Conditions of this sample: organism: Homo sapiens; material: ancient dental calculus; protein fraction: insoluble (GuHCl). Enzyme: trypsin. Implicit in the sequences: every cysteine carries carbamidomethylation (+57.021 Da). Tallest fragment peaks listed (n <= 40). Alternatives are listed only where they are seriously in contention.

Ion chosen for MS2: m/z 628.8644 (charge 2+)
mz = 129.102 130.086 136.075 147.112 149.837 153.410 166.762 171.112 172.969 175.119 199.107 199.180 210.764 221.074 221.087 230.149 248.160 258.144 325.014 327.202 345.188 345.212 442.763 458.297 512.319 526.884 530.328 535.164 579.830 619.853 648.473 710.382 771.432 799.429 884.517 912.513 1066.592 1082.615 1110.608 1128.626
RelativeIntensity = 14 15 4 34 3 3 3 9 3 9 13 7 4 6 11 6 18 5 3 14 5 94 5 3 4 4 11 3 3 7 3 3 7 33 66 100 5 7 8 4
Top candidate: LIERN(deam)TAIPTK
ID confidence: 95%
Formula: C55H97N15O18; Monoisotopic mass: 1255.7136 Da; Matched intensity: 83%; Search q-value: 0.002
Fragment annotation:
129.102	y1-18
130.086	y1-17
147.112	y1
171.112	int(PT-28)
199.107	int(PT)
199.180	a2
230.149	y2-18
248.160	y2
327.202	y3-18
345.212	y3
458.297	y4
512.319	b4
619.853	precursor-18^2
710.382	b6-18
771.432	a7
799.429	b7
884.517	a8
912.513	b8
1082.615	a10
1110.608	b10